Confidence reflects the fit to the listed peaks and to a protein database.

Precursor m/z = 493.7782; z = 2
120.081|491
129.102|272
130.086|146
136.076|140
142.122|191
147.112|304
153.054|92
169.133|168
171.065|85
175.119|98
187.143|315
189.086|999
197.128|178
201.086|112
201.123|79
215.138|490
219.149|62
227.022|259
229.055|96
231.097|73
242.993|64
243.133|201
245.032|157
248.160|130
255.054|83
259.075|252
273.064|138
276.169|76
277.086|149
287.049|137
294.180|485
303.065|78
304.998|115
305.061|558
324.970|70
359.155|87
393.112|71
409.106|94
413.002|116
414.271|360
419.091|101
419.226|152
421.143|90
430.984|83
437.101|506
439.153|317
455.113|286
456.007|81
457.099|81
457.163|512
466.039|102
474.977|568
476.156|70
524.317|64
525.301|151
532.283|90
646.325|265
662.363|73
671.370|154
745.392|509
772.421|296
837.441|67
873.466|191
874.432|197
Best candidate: LTTEQPVAK
Confidence: 99%
Other contenders: none
Mods: none
Chemical formula: C43H75N11O15
Calculated monoisotopic mass: 985.5444 Da
Precursor mass error: -2.6 ppm
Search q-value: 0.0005
Protein's organism: Homo sapiens
Observed mass: 985.542 Da
Peak identities: 129.102 y1-H2O; 130.086 y1-NH3; 147.112 y1; 187.143 a2; 197.128 b2-H2O; 201.123 y2-NH3; 215.138 b2; 359.155 internal TEQ; 414.271 y4; 525.301 y5-NH3; 671.370 y6; 772.421 y7; 873.466 y8

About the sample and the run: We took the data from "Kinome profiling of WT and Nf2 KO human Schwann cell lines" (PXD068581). Sampled organism(s): Homo sapiens. Sample details: strain: hTERT ipn02.3 2lambda Schwann cell line; material: cultured Schwann cells; genotype: NF2 knockout; clone: NF2 knockout clone 3; medium: DMEM with 10% fetal bovine serum; extract: multiplexed kinase inhibitor bead (MIB) enrichment. Protease: trypsin. Peptides were fragmented with HCD and the spectra were recorded on Q Exactive HF.